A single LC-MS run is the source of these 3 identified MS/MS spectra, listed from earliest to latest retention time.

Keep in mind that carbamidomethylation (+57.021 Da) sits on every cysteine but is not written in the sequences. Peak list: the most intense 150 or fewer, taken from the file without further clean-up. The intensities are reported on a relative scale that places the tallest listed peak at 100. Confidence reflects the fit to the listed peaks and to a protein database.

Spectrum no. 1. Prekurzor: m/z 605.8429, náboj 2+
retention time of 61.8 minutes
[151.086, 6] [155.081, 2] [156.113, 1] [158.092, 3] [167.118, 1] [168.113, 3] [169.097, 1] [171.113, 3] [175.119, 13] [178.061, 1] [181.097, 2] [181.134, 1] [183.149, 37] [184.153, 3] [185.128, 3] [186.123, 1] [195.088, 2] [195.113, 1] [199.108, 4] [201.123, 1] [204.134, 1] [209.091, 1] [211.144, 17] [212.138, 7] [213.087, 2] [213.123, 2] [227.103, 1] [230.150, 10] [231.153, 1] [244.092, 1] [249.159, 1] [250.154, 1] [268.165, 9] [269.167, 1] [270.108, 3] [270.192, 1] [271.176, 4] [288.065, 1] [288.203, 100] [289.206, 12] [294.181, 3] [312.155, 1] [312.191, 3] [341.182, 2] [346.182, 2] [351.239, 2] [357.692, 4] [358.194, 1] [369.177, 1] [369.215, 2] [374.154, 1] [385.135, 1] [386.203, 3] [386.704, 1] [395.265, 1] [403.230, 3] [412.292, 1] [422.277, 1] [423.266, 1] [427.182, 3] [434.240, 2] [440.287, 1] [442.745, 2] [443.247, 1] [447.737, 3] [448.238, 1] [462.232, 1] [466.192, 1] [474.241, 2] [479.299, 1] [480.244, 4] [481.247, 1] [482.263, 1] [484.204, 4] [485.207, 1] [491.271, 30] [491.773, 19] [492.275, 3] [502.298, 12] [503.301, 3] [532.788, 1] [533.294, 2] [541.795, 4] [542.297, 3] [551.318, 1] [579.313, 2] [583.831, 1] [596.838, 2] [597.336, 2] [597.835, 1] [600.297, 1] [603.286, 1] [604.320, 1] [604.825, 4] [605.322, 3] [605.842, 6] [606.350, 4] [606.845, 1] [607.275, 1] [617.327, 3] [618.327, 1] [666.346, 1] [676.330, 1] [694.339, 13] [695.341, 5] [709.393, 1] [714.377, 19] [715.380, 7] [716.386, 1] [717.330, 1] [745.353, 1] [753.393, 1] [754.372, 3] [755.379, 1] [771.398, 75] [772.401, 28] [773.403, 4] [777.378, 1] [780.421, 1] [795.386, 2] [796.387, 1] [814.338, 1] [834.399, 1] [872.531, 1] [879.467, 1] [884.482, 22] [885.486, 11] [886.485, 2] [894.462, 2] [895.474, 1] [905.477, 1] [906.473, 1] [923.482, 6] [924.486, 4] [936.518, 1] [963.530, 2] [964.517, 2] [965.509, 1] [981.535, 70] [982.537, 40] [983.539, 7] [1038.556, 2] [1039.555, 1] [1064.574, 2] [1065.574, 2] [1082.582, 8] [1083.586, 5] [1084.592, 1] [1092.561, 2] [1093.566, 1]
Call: KTPLGPDVDLR
Conf.: firm, 99%
Order not fixed by the main ion series: none
Peak assignments:
internal GP	155.08
y1-NH3	158.09
internal LG	171.11
y1	175.12
internal TP-H2O	181.10
internal PL-CO	183.15
internal PL-CO iso1	184.15
internal TP	199.11
internal PL	211.14
b2-H2O	212.14
internal PD	213.09
b2-NH3	213.12
b2	230.15
b2 iso1	231.15
b5 2+	249.16
internal PLG	268.17
internal PLG iso1	269.17
internal GPD	270.11
y2-H2O	270.19
y2-NH3	271.18
y2	288.20
y2 iso1	289.21
internal TPL-H2O	294.18
internal PDV	312.16
internal TPL	312.19
y6 2+	357.69
y6 2+ iso1	358.19
internal GPDV	369.18
internal TPLG	369.22
y7 2+	386.20
y7 2+ iso1	386.70
y3	403.23
a4	412.29
b4-H2O	422.28
internal PDVD	427.18
b4	440.29
y8 2+	442.75
y8 2+ iso1	443.25
b5-H2O	479.30
internal PLGPD	480.24
internal PLGPD iso1	481.25
y9-H2O 2+	482.26
y9 2+	491.27
y9 2+ iso1	491.77
y9 2+ iso2	492.28
y4	502.30
y4 iso1	503.30
y10-H2O 2+	532.79
y10-H2O 2+ iso1	533.29
y10 2+	541.80
y10 2+ iso1	542.30
internal PLGPDV	579.31
parent-H2O 2+	596.84
parent-H2O 2+ iso1	597.34
parent-H2O 2+ iso2	597.84
y5-NH3	600.30
parent 2+	605.84
y5	617.33
y5 iso1	618.33
b7	709.39
y6	714.38
y6 iso1	715.38
y6 iso2	716.39
y7-H2O	753.39
y7-NH3	754.37
y7-NH3 iso1	755.38
y7	771.40
y7 iso1	772.40
y7 iso2	773.40
y8	884.48
y8 iso1	885.49
y8 iso2	886.49
b9-H2O	905.48
b9-H2O iso1	906.47
b9	923.48
b9 iso1	924.49
y9-H2O	963.53
y9-NH3	964.52
y9	981.54
y9 iso1	982.54
y9 iso2	983.54
y10-H2O	1064.57
y10-H2O iso1	1065.57
y10	1082.58
y10 iso1	1083.59
y10 iso2	1084.59

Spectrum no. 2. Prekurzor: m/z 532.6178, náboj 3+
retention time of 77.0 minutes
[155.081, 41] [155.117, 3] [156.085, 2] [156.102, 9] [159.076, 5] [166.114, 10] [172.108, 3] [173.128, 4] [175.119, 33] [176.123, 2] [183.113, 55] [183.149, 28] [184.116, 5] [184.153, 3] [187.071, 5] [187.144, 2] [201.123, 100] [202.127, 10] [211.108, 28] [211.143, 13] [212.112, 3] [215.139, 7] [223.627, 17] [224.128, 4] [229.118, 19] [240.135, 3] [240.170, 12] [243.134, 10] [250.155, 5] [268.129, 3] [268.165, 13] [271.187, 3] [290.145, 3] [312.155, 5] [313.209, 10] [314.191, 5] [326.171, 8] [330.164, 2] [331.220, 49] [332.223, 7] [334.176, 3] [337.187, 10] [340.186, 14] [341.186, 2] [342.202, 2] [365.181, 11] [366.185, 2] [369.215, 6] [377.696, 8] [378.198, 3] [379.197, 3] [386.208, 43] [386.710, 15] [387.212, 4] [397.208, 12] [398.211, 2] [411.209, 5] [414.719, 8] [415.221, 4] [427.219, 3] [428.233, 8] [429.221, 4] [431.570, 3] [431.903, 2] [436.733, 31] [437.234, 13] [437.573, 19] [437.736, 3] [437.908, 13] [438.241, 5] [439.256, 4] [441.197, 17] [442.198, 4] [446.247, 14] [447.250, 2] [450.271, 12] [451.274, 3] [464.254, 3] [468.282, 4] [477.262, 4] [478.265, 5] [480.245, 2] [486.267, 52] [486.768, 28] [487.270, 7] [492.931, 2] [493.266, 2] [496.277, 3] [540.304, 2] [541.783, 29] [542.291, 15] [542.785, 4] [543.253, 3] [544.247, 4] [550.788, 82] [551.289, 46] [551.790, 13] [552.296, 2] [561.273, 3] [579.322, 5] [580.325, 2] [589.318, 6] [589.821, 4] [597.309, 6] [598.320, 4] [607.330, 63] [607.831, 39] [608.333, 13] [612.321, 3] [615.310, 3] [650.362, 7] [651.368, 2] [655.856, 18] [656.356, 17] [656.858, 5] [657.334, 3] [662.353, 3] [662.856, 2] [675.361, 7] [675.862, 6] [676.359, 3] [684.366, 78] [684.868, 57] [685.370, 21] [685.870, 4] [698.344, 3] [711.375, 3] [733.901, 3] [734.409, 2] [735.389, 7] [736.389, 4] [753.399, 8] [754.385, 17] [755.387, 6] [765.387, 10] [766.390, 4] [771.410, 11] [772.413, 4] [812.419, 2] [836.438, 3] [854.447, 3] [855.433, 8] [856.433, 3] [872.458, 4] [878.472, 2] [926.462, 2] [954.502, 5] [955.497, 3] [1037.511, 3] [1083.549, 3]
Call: EVGPLEVTPLDDRR
Conf.: firm, 99%
Order not fixed by the main ion series: P9-L10
Peak assignments:
internal GP	155.08
internal GP iso1	156.09
y2 2+	166.11
y1	175.12
y1 iso1	176.12
internal PL-CO	183.15
internal PL-CO iso1	184.15
a2	201.12
a2 iso1	202.13
b2-H2O	211.11
internal PL	211.14
b2-H2O iso1	212.11
internal LE-CO	215.14
y3 2+	223.63
y3 2+ iso1	224.13
b2	229.12
internal LE	243.13
b3-H2O	268.13
internal GPL	268.17
internal EVT-H2O	312.16
y2-H2O	313.21
y2-NH3	314.19
internal PLD	326.17
internal EVT	330.16
y2	331.22
y2 iso1	332.22
internal PLE	340.19
internal LEV	342.20
b4-H2O	365.18
b4-H2O iso1	366.19
y6-NH3 2+	377.70
y6-NH3 2+ iso1	378.20
y6 2+	386.21
y6 2+ iso1	386.71
y6 2+ iso2	387.21
internal GPLE	397.21
internal GPLE iso1	398.21
internal EVTP	427.22
y3-H2O	428.23
y3-NH3	429.22
y7 2+	436.73
y7 2+ iso1	437.23
y11 3+	437.57
y7 2+ iso2	437.74
y11 3+ iso1	437.91
y11 3+ iso2	438.24
internal PLEV	439.26
internal PLDD	441.20
internal PLDD iso1	442.20
y3	446.25
y3 iso1	447.25
a5	468.28
y8-H2O 2+	477.26
b5-H2O	478.27
y8 2+	486.27
y8 2+ iso1	486.77
y8 2+ iso2	487.27
b5	496.28
internal PLEVT	540.30
y9-H2O 2+	541.78
y4-NH3	544.25
y9 2+	550.79
y9 2+ iso1	551.29
y9 2+ iso2	551.79
y9 2+ iso3	552.30
y4	561.27
y10-H2O 2+	598.32
y10 2+	607.33
y10 2+ iso1	607.83
y10 2+ iso2	608.33
y11 2+	655.86
y11 2+ iso1	656.36
y11 2+ iso2	656.86
y5-NH3	657.33
y12-H2O 2+	675.36
y12-H2O 2+ iso1	675.86
y12-H2O 2+ iso2	676.36
y12 2+	684.37
y12 2+ iso1	684.87
y12 2+ iso2	685.37
y12 2+ iso3	685.87
y13 2+	733.90
y13 2+ iso1	734.41
y6-H2O	753.40
y6-NH3	754.39
y6-NH3 iso1	755.39
y6	771.41
y6 iso1	772.41
y7-H2O	854.45
y7-NH3	855.43
y7-NH3 iso1	856.43
y7	872.46
y8-NH3	954.50
y8-NH3 iso1	955.50
y9-NH3	1083.55

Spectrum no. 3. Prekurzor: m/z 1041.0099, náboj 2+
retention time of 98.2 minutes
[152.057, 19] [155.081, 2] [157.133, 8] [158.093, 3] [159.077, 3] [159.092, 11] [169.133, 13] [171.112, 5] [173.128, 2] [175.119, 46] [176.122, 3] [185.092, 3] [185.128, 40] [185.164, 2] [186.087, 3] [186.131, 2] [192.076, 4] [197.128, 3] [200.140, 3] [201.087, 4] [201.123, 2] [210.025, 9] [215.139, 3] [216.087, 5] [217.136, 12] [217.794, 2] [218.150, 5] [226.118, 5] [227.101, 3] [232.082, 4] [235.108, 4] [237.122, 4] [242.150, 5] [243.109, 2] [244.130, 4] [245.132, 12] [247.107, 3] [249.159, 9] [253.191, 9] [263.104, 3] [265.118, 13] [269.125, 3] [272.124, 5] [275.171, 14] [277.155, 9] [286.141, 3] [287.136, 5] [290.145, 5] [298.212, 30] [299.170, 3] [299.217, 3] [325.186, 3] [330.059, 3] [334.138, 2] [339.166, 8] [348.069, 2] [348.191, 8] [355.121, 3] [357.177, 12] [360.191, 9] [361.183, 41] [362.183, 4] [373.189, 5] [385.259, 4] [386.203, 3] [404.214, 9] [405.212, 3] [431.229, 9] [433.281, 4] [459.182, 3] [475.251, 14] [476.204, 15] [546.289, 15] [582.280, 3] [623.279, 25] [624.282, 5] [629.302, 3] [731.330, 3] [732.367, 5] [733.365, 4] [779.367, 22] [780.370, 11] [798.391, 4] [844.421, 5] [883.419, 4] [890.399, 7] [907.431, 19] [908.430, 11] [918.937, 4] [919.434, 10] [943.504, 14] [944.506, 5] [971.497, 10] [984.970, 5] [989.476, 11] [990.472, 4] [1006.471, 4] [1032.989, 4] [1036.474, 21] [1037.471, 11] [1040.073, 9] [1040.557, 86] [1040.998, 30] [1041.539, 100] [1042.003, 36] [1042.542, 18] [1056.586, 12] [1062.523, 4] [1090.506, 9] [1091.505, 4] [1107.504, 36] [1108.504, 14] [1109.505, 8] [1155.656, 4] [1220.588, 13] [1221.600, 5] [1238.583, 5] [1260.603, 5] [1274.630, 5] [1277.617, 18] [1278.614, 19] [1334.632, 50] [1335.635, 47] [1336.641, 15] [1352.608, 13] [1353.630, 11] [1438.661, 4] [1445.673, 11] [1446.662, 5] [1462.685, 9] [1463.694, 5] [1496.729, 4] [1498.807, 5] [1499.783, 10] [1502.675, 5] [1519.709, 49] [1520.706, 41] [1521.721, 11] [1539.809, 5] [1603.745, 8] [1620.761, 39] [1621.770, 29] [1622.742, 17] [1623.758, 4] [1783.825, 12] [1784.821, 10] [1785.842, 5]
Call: IAIYTGQGGLAEQGVFDADR
Conf.: good, 90%
Order not fixed by the main ion series: I1-A2, G14-V15
Peak assignments:
a2	157.13
y1-NH3	158.09
internal TG	159.08
internal GL	171.11
y1	175.12
y1 iso1	176.12
b2	185.13
internal GQ	186.09
b2 iso1	186.13
internal AE	201.09
internal FD-CO	235.11
internal YT-CO	237.12
internal GLA	242.15
internal GQG	243.11
internal YT-H2O	247.11
internal IY-CO	249.16
internal FD	263.10
internal YT	265.12
internal TGQ-H2O	269.13
internal IY	277.16
internal TGQ	287.14
y2	290.15
b3	298.21
internal GGLA	299.17
b3 iso1	299.22
internal FDA	334.14
internal AIY	348.19
y3	361.18
y3 iso1	362.18
y4-NH3	459.18
y4	476.20
y5	623.28
y5 iso1	624.28
y7	779.37
y7 iso1	780.37
b9-NH3	844.42
y17-H2O 2+	883.42
y8-NH3	890.40
y8	907.43
y8 iso1	908.43
y9	1036.47
y9 iso1	1037.47
y10	1107.50
y10 iso1	1108.50
y10 iso2	1109.51
y11	1220.59
y11 iso1	1221.60
y12	1277.62
y12 iso1	1278.61
y13	1334.63
y13 iso1	1335.64
y13 iso2	1336.64
y14-NH3	1445.67
y14	1462.69
y14 iso1	1463.69
y15-NH3	1502.68
y15	1519.71
y15 iso1	1520.71
y15 iso2	1521.72
y16-NH3	1603.75
y16	1620.76
y16 iso1	1621.77
y17	1783.83
y17 iso1	1784.82
Likely interfering peptide: IMAGLDKDFTGEAWAAEGAK (2+, m/z 1041.00): y2 218.15, b2 245.13, y3 275.17, b4 373.19, y4 404.21, y5 475.25, y6 546.29, y7 732.37, y13 1352.61

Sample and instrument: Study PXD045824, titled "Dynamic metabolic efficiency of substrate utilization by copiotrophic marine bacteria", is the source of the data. Species listed for the study: Alteromonas macleodii and Ruegeria pomeroyi DSS-3. Conditions of this sample: strain: DSS-3; material: cells; medium: glucose + acetate. Protein digestion was performed with trypsin. The instrument used was Orbitrap Fusion.